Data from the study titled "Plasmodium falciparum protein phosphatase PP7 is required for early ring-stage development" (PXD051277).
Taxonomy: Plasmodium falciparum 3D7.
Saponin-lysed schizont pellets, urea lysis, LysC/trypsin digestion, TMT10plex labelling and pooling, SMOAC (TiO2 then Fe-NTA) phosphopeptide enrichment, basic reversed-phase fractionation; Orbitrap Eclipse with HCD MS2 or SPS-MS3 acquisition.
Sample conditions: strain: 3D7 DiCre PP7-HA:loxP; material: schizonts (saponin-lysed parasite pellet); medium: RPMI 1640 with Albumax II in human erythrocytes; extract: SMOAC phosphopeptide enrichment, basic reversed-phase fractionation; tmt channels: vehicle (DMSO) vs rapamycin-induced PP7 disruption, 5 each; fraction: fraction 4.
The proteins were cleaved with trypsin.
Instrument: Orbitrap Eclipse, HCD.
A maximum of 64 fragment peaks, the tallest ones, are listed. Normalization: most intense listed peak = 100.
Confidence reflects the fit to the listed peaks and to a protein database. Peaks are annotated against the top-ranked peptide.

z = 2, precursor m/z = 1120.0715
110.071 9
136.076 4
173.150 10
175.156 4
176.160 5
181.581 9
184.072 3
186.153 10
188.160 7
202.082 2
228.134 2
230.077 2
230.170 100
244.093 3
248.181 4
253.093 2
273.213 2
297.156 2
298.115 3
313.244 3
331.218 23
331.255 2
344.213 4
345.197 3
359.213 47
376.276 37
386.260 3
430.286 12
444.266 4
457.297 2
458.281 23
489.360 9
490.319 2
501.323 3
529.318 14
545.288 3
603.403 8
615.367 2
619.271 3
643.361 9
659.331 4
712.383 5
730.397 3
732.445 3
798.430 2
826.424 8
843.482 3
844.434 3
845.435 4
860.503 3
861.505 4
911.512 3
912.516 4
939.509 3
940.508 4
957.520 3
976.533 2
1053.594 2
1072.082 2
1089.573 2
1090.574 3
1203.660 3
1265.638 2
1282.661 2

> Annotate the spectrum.
internal-ND-CO = 202.082, internal-NI = 228.134, internal-ND = 230.077, intact tag = 230.170, internal-DQ = 244.093, a1 = 331.218, b1 = 359.213, y1 = 376.276, a2 = 430.286, b2 = 458.281, y2 = 489.360, a3 = 501.323, b3 = 529.318, y7^2 = 545.288, y3 = 603.403, a4 = 615.367, b4 = 643.361, b5-H3PO4 = 712.383, y4 = 732.445, b6-H3PO4 = 826.424, y5-NH3 = 843.482, y5 = 860.503, b7-H3PO4 = 939.509, b7-H3PO4 13C = 940.508, y6-H2O = 957.520, y7 = 1089.573

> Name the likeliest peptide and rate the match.
#1 [+229.1629]-EVANS[+79.9663]NILNDQENIK[+229.1629] - 99%

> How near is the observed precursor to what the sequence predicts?
The error is -0.6 ppm relative to the theoretical m/z of 1120.0722.

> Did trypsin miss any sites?
No.

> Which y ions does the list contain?
y1, y2, y3, y4, y5 and y7.